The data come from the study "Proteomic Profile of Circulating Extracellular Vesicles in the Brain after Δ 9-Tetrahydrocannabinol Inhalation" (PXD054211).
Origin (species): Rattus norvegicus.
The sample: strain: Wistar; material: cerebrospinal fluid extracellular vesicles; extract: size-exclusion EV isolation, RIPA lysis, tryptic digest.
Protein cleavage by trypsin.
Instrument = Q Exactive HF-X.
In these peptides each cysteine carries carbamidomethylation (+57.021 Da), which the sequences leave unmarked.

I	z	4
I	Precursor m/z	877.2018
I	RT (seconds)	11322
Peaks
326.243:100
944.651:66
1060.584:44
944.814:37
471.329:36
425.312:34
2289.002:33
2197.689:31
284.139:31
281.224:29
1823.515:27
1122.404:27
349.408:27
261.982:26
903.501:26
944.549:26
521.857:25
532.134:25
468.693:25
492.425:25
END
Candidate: LLVVYPWTQRYFDSFGDLSSASAIM[Oxidation]GNPKVK
Certainty: toss-up, 60%
Precursor neutral mass: 3504.778 Da
Annotated peaks: 326.243 = b3, 425.312 = b4, 471.329 = y4, 1060.584 = y10